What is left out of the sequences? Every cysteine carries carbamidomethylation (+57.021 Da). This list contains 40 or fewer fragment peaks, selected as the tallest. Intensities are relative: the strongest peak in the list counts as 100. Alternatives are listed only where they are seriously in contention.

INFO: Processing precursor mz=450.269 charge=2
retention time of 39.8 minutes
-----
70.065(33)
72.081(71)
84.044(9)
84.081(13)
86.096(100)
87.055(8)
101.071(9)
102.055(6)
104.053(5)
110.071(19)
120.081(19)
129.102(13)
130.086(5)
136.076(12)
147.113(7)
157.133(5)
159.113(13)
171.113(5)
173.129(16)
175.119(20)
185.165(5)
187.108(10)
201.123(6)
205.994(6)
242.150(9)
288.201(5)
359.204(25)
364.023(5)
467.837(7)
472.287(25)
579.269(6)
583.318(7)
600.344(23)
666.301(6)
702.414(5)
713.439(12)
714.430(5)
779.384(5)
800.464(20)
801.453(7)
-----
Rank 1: VSIQLPSR [low] or VSLQLPSR [low]
These differ only by I and L, which have the same mass.
Observed mass: 898.523 Da
Annotated peaks for the first candidate: immonium P = 70.065; immonium V = 72.081; immonium Q-NH3 = 84.044; immonium L/I = 86.096; immonium Q = 101.071; a2+ = 159.113; SI-CO internal = 173.129; y1+ = 175.119; b2+ = 187.108; SI internal = 201.123; IQ internal = 242.150; y3+ = 359.204; y4+ = 472.287; y5-NH3+ = 583.318; y5+ = 600.344; y7+ = 800.464

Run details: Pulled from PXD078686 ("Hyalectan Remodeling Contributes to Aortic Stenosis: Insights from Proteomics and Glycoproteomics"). The specimen is from Homo sapiens. Peptides were generated by digestion with trypsin. For these measurements the instrument was Q Exactive HF and fragmentation was done by HCD.